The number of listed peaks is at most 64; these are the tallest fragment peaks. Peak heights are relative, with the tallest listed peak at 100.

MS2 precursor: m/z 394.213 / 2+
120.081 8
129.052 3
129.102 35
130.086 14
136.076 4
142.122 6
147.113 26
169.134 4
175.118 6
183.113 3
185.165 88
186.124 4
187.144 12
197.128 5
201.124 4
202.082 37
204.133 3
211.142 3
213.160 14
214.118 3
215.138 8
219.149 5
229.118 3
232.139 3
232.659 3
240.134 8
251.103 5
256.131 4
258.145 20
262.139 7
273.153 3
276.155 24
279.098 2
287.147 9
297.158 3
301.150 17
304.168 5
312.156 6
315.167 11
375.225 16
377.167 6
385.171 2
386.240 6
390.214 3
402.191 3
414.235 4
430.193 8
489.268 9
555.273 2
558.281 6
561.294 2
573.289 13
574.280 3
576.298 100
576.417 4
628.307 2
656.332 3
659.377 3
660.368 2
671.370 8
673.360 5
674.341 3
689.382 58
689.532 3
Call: ITPVDDK
Reliability: 0.98
Close rivals: none found
Molecular formula: C34H58N8O13
Bond coverage: 5 of 6
Measured neutral mass: 786.411 Da
What each peak is: 129.102 y1-H2O; 130.086 y1-NH3; 147.113 y1; 187.144 a2; 197.128 b2-H2O; 215.138 b2; 262.139 y2; 287.147 y5^2; 377.167 y3; 555.273 y5-H2O; 573.289 y5; 656.332 y6-H2O; 674.341 y6
Apparently also in the isolation window: VLSNVEK [z=2] - 213.160 b2; 276.155 y2; 375.225 y3; 414.235 b4; 489.268 y4; 576.298 y5; 689.382 y6

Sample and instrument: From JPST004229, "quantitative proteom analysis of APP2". Material from Arabidopsis thaliana was analysed. Digestion was done with trypsin. Instrument = Orbitrap Exploris 480; fragmentation = HCD.